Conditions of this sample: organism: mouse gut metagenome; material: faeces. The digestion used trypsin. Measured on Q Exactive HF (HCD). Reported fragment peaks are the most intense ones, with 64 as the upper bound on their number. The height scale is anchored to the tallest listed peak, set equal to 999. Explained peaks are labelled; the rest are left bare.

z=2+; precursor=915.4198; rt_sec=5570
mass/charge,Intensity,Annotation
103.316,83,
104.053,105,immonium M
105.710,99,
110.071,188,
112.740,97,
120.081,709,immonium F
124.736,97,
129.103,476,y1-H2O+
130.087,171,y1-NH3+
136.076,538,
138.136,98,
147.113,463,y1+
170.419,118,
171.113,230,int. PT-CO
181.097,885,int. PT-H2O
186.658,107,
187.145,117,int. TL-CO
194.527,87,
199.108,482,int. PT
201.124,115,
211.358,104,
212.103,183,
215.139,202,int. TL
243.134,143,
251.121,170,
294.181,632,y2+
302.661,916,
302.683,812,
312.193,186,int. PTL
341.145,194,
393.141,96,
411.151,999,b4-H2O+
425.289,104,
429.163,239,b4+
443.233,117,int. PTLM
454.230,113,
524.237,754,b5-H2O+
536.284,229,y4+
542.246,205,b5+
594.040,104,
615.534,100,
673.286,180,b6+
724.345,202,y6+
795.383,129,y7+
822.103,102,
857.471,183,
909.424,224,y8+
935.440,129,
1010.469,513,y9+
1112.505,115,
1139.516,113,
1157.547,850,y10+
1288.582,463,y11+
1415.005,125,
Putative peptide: DDPTLMFTNAGMNQFK
Confidence: 0.99
Next best: none
Formula: C79H120N20O26S2; Monoisotopic mass: 1828.8124 Da; Error: +6.9 ppm; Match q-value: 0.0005